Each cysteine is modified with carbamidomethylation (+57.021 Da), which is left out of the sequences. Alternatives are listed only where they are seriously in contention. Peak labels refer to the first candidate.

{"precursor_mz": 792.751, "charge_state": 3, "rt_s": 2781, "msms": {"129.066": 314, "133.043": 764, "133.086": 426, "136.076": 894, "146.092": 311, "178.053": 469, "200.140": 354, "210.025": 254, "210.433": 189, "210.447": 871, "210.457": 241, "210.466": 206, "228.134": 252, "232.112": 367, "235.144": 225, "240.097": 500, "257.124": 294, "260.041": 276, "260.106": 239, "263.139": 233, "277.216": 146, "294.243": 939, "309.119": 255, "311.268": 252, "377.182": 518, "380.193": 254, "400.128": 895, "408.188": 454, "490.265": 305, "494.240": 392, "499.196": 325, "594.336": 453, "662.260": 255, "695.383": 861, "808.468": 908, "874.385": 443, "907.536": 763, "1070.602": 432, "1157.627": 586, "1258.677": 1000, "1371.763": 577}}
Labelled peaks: 594.336 y5 | 695.383 y6 | 808.468 y7 | 907.536 y8 | 1070.602 y9 | 1157.627 y10 | 1258.677 y11 | 1371.763 y12 | 257.124 b2 | 240.097 b2-NH3 | 400.128 b3-NH3 | 499.196 b4-NH3 | 662.260 b5-NH3 | 874.385 b7-H2O | 129.066 GA internal | 200.140 NI-CO internal | 228.134 NI internal | 232.112 CV-CO internal | 235.144 VY-CO internal | 260.106 CV internal | 263.139 VY internal | 377.182 YVN internal | 490.265 YVNI internal | 133.043 immonium C(cam) | 136.076 immonium Y
Candidate: QQCVYVNIITSYVLTGAYRK
Conf.: high
Runners-up: nothing close
Mods: only the fixed ones | Formula: C107H170N28O31S | Intensity explained: 68% | Bond coverage: 9 of 19 | Measured neutral mass: 2375.231 Da | Order taken from the database: C3-I8, G16-K20

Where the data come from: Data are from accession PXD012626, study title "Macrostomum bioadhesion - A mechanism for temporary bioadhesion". organism=Macrostomum lignano. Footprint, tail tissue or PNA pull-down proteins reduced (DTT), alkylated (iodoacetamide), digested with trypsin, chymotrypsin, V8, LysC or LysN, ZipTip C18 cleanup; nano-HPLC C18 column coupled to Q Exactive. The sample: strain: DV1; material: adhesive footprints. Peptides were produced with trypsin as the protease. Measured on Q Exactive (HCD).